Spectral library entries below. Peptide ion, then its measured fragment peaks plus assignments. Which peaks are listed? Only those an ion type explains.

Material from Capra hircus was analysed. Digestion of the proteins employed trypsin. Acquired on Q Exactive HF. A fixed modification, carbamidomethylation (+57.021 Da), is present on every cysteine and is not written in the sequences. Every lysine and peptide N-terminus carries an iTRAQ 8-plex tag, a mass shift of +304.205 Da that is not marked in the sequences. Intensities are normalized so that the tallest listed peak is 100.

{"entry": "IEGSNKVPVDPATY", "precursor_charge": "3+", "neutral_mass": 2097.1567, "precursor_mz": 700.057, "m_z": [102.055, 136.076, 182.081, 252.135, 265.119, 270.145, 283.129, 312.156, 336.153, 390.298, 418.293, 433.209, 451.220, 547.336, 604.360, 619.368, 668.899, 691.401, 805.434, 824.475], "i": [14, 55, 63, 9, 17, 17, 52, 45, 11, 10, 54, 15, 14, 27, 9, 100, 56, 10, 19, 17], "ann": ["imm E", "imm Y", "y1", "PAT-H2O internal", "y2-H2O", "PAT internal", "y2", "PVD internal", "y3-H2O", "a1", "b1", "y4-H2O", "y4", "b2", "b3", "b6++", "b7++", "b4", "b5", "b10++"]}
Conf.: confident

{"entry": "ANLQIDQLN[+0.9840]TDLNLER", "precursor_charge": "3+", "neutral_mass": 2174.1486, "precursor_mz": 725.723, "m_z": [101.071, 175.119, 201.124, 228.135, 229.120, 242.150, 244.094, 287.135, 304.162, 305.210, 357.178, 376.245, 490.288, 514.263, 531.288, 575.382, 603.373, 644.375, 703.438, 731.434, 759.391, 860.447, 958.443, 959.535, 975.475, 1088.565, 1216.604], "i": [28, 28, 7, 12, 7, 7, 12, 5, 4, 8, 10, 37, 100, 6, 9, 11, 34, 36, 7, 53, 10, 33, 6, 11, 51, 13, 6], "ann": ["imm Q", "y1", "ID-CO internal", "NL internal", "ID internal", "LQ internal", "DQ internal", "y2-NH3", "y2", "cleaved tag", "QID internal", "b1", "b2", "y4-NH3", "y4", "a3", "b3", "y5", "a4", "b4", "y6", "y7", "y8-NH3", "b6", "y8", "y9", "y10"]}
Conf.: confident

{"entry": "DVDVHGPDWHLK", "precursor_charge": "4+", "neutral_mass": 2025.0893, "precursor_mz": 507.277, "m_z": [110.071, 127.087, 155.081, 159.090, 195.088, 213.087, 223.156, 237.133, 251.151, 270.109, 296.151, 305.210, 324.147, 351.235, 420.238, 435.733, 451.316, 464.246, 519.307, 564.402, 570.284, 634.333, 701.459, 733.401], "i": [100, 3, 2, 6, 5, 3, 3, 3, 3, 6, 2, 6, 4, 5, 21, 4, 24, 3, 5, 12, 6, 36, 3, 11], "ann": ["imm H", "GP-CO internal", "GP internal", "imm W", "HG internal", "PD internal", "HL-CO internal", "VH internal", "HL internal", "GPD internal", "WH-CO internal", "cleaved tag", "WH internal", "y3++", "b1", "b5++", "y1", "b6++", "b2", "y2", "b8++", "b3", "y3", "b4"]}
Conf.: confident

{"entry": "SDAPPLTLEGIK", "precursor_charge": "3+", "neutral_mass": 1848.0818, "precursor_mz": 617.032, "m_z": [102.055, 243.135, 294.182, 300.156, 305.208, 308.197, 312.192, 451.315, 489.255, 507.268, 550.311, 560.291, 564.399, 578.305, 621.420, 675.356, 732.445, 750.465, 857.498, 863.547, 885.496, 968.533, 986.536], "i": [3, 5, 8, 2, 5, 3, 2, 38, 3, 43, 5, 4, 6, 100, 23, 12, 4, 8, 5, 2, 11, 16, 5], "ann": ["imm E", "LE internal", "PLT-H2O internal", "LEG internal", "cleaved tag", "PPL internal", "PLT internal", "y1", "b2-H2O", "b2", "a3", "b3-H2O", "y2", "b3", "y3", "b4", "y4-H2O", "y4", "a6", "y5", "b6", "b7-H2O", "b7"]}
Conf.: confident

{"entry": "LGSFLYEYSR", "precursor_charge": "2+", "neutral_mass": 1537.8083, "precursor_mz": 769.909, "m_z": [102.055, 112.087, 136.076, 158.092, 175.119, 245.124, 249.160, 262.151, 265.118, 274.119, 277.156, 292.129, 293.113, 305.210, 390.299, 405.214, 406.196, 408.188, 418.294, 425.215, 475.315, 544.339, 554.256, 562.347, 691.412, 709.416, 717.320, 822.498, 830.405, 977.468, 985.562, 1064.509, 1103.520, 1114.610, 1121.526], "i": [7, 12, 71, 19, 65, 24, 8, 12, 9, 20, 8, 14, 25, 18, 18, 17, 10, 17, 44, 51, 12, 8, 14, 15, 9, 28, 34, 31, 22, 18, 8, 20, 9, 10, 100], "ann": ["imm E", "imm R-NH3", "imm Y", "y1-NH3", "y1", "y2-NH3", "LY-CO internal", "y2", "YE-CO internal", "GSF-H2O internal", "LY internal", "GSF internal", "YE internal", "cleaved tag", "a1", "GSFL internal", "LYE internal", "y3-NH3", "b1", "y3", "b2", "b3-H2O", "y4", "b3", "b4-H2O", "b4", "y5", "b5", "y6", "y7", "b6", "y8", "y9-H2O", "b7", "y9"]}
Conf.: confident

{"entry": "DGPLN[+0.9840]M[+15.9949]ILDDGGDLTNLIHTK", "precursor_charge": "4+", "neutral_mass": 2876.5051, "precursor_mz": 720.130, "m_z": [110.071, 227.176, 235.075, 263.070, 420.234, 451.316, 477.258, 552.363, 574.309, 659.398, 671.407, 687.394, 689.420, 949.453, 1029.634, 1062.542], "i": [55, 20, 48, 69, 89, 72, 100, 96, 22, 71, 25, 86, 95, 84, 28, 28], "ann": ["imm H", "IL internal", "N[+0.9840]M[+15.9949]-CO internal", "N[+0.9840]M[+15.9949] internal", "b1", "y1", "b2", "y2", "b3", "a4", "y3-H2O", "b4", "y3", "b6", "y6", "b7"]}
Conf.: confident